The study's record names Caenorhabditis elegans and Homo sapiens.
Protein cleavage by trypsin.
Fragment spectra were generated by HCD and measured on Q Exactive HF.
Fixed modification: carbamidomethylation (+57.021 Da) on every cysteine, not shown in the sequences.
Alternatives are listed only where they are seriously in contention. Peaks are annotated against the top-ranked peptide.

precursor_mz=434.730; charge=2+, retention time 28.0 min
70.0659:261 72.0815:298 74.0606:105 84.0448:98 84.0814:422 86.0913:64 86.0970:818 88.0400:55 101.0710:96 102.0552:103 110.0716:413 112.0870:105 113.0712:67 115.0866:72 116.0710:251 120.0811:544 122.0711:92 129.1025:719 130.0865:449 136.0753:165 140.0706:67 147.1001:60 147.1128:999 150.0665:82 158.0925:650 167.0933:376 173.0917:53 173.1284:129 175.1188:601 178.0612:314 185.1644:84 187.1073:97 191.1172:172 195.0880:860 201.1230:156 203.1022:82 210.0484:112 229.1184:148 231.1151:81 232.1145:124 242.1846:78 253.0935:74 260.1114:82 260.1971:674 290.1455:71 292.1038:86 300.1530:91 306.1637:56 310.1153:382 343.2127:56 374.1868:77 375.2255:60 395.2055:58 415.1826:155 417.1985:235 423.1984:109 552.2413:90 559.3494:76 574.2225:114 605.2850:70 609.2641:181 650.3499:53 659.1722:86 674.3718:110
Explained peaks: y1 +K (147.1128), y2 +I (260.1971), y3 +D (375.2255), y5 +LA (559.3494), y6 +D (674.3718), b2 +GH (195.0880), b3 +D (310.1153), b4 +L (423.1984), b6 +AD (609.2641), y1-H2O (129.1025), y1-NH3 (130.0865), y2-H2O (242.1846), b3-H2O (292.1038), a2 (167.0933), a4 (395.2055), int. DL-CO (201.1230), int. DL (229.1184), int. HD (253.0935), int. DLAD (415.1826), Imm-K-NH3 (84.0814), Imm-L/I (86.0970), Imm-D (88.0400), Imm-H (110.0716)
Sequence: GHDLADIK - 99%
Molecular formula: C37H61N11O13
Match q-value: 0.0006
Precursor neutral mass: 867.445 Da